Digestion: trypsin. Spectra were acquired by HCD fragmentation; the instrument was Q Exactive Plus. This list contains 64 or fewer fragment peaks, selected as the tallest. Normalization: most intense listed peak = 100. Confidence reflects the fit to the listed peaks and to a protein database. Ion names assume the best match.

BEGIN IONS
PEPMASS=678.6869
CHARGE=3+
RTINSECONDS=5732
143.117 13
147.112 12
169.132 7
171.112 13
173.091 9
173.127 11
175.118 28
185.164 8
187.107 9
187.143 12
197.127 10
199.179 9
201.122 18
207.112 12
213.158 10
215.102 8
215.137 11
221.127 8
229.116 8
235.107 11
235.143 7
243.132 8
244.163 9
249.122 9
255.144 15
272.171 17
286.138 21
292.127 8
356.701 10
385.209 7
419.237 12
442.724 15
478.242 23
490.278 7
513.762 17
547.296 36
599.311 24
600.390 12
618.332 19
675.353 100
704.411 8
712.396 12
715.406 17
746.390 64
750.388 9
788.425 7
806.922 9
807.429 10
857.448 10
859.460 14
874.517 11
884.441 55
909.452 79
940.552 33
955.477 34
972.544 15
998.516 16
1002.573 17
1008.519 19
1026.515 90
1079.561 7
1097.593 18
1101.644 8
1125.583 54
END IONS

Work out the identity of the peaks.
175.118 = y1 +R, 272.171 = y2 +P, 419.237 = y3 +F, 490.278 = y4 +A, 547.296 = y5 +G, 618.332 = y6 +A, 675.353 = y7 +G, 746.390 = y8 +A, 909.452 = y9 +Y, 1008.519 = y10 +V, 1079.561 = y11 +A, 599.311 = b5, 712.396 = b6 +L, 356.701 = b6++, 385.209 = b7++ +G, 884.441 = b8 +D, 442.724 = b8++, 955.477 = b9 +A, 478.242 = b9++, 1026.515 = b10 +A, 513.762 = b10++, 1125.583 = b11 +V, 255.144 = y2-NH3, 998.516 = a10, 1097.593 = a11, 143.117 = int. LG-CO, 171.112 = int. LG, 207.112 = int. YA-CO, 215.137 = int. IE-CO, 235.107 = int. YA, 243.132 = int. IE, 286.138 = int. LGD, 292.127 = int. YAG

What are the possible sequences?
RIEEALGDAAVYAGAGAFPR
Probability: 99%

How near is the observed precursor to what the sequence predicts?
Using the theoretical m/z of 678.6850, one obtains an error of +2.9 ppm.

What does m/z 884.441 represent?
m/z 884.441 is b8: the first 8 residues (RIEEALGD), charge 1+.

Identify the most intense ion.
m/z 675.353 is labelled y7, which refers to the last 7 residues (GAGAFPR), charge 1+.